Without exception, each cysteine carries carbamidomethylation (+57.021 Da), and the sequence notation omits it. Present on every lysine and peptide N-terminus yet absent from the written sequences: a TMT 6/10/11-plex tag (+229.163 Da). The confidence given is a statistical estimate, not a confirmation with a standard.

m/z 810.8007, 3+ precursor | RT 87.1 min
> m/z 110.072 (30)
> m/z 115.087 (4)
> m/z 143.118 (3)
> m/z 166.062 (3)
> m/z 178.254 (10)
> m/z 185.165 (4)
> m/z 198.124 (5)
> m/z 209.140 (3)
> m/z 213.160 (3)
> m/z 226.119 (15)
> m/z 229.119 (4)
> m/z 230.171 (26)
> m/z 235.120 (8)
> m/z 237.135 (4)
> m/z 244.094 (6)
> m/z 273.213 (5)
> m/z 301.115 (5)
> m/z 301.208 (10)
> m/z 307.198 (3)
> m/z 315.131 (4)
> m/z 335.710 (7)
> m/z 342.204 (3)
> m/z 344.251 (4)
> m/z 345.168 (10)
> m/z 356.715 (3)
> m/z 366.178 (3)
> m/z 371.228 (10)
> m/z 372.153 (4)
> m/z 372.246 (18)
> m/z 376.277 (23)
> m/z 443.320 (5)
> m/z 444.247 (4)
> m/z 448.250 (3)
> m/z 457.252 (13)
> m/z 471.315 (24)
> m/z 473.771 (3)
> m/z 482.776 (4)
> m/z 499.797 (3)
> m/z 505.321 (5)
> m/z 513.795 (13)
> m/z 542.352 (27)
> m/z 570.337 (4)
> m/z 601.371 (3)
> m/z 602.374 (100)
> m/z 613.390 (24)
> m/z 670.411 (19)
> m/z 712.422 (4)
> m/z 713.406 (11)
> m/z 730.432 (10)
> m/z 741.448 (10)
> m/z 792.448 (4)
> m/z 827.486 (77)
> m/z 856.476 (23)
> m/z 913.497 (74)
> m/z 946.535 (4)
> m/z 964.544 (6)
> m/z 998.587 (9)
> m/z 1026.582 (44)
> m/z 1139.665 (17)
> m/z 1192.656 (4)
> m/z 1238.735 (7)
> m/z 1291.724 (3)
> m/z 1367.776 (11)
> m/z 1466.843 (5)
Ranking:
1. AAVAAGADGIIVEVHPQPEK | confident, 99%
Calculated mass: 2429.3684 Da
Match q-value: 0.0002
Protein's organism: Desulfitobacterium hafniense
Precursor neutral mass: 2429.380 Da
Order not fixed by the main ion series: none
Interpreted peaks: imm. H = 110.072 | int. IV-CO = 185.165 | int. PQ-CO = 198.124 | int. VH-CO = 209.140 | int. IV = 213.160 | int. PQ = 226.119 | int. VE = 229.119 | cleaved tag = 230.171 | int. HP = 235.120 | int. VH = 237.135 | int. GAD = 244.094 | a1 = 273.213 | int. GADG = 301.115 | b1 = 301.208 | int. AGAD = 315.131 | int. IVE = 342.204 | a2 = 344.251 | y4-H2O²⁺ = 356.715 | int. EVH = 366.178 | b2 = 372.246 | y1 = 376.277 | a3 = 443.320 | b3 = 471.315 | y6-H2O²⁺ = 473.771 | y6²⁺ = 482.776 | y2 = 505.321 | b4 = 542.352 | y3 = 602.374 | b5 = 613.390 | b6 = 670.411 | y4-H2O = 712.422 | y4-NH3 = 713.406 | y4 = 730.432 | b7 = 741.448 | y5 = 827.486 | b8 = 856.476 | b9 = 913.497 | y6-H2O = 946.535 | y6 = 964.544 | a10 = 998.587 | b10 = 1026.582 | b11 = 1139.665 | y8 = 1192.656 | b12 = 1238.735 | y9 = 1291.724 | b13 = 1367.776 | b14 = 1466.843

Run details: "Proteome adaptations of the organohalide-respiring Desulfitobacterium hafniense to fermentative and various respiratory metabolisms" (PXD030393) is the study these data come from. Origin (species): Desulfitobacterium hafniense DCB-2. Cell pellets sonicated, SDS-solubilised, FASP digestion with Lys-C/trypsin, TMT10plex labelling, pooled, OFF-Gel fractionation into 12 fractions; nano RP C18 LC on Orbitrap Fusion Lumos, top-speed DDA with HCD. Proteins were cut into peptides with trypsin. Mass spectrometer: Orbitrap Fusion Lumos. Fragmentation method: HCD.